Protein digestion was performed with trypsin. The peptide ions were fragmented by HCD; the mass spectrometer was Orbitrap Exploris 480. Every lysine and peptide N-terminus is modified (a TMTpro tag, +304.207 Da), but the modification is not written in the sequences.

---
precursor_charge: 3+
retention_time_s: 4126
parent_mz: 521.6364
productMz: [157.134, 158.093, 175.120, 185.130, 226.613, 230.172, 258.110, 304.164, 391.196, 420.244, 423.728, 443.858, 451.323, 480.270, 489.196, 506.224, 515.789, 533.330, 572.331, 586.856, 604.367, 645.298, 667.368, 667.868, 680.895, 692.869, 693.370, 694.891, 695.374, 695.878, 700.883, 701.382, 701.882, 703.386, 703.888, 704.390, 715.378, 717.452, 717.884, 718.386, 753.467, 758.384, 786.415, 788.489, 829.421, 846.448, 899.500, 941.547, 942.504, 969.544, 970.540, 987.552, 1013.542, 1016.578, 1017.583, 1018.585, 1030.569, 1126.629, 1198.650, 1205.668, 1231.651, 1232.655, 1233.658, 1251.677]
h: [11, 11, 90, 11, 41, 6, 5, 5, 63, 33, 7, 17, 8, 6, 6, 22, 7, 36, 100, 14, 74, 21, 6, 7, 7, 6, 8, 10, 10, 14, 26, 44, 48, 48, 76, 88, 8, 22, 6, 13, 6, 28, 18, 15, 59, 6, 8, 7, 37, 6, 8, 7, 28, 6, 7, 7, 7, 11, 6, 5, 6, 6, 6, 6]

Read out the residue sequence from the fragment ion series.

Precursor neutral mass is 1561.887 Da (m/z 521.6364, charge state 3+).

From a start of water plus a proton (19.018), the y ions read from the C-terminal end:
y1 175.120: +156.102 = R
y2 304.164: +129.044 = E
y3 391.196: +87.032 = S
y4 506.224: +115.028 = D
y? 846.448: +340.224 = an open gap
y? 1030.569: +184.121 = a gap (could be A + L/I, in either order)
Remaining mass between the last y ion and MH+: 532.33 = a gap (could be D + L/I, or E + V, after taking off the terminal +304.21, in either order)

From the N-terminus, the b series, with one proton (1.007) as its origin:
b1 420.244: +419.237 = D with the terminal +304.21
b2 533.330: +113.086 = L/I
b3 604.367: +71.037 = A
b4 717.452: +113.085 = L/I
b5 788.489: +71.037 = A

From b 788.489, y 506.224 and the neutral mass: 269.19 = a gap (could be L/I + R, in either order)

What the steps support is DLALA(269.19 Da)DSER; they leave the rest open. Mass does not tell L from I, so L stands for either.

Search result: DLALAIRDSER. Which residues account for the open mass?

The gap of 269.19 is IR, calculated 269.185.
Whole peptide: calculated 1561.875 Da, measured 1561.887.

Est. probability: 99%
Matched peaks: [(157.134, "int(LA-CO)"), (158.093, "y1-NH3"), (175.120, "y1"), (185.130, "int(LA)"), (304.164, "y2"), (391.196, "y3"), (420.244, "b1"), (423.728, "y7++"), (480.270, "y8++"), (489.196, "y4-NH3"), (506.224, "y4"), (515.789, "y9++"), (533.330, "b2"), (572.331, "y10++"), (586.856, "b8++"), (604.367, "b3"), (645.298, "y5-NH3"), (694.891, "b10++"), (717.452, "b4"), (758.384, "y6-NH3"), (788.489, "b5"), (829.421, "y7-NH3"), (846.448, "y7"), (942.504, "y8-NH3"), (1013.542, "y9-NH3"), (1030.569, "y9"), (1126.629, "y10-NH3")]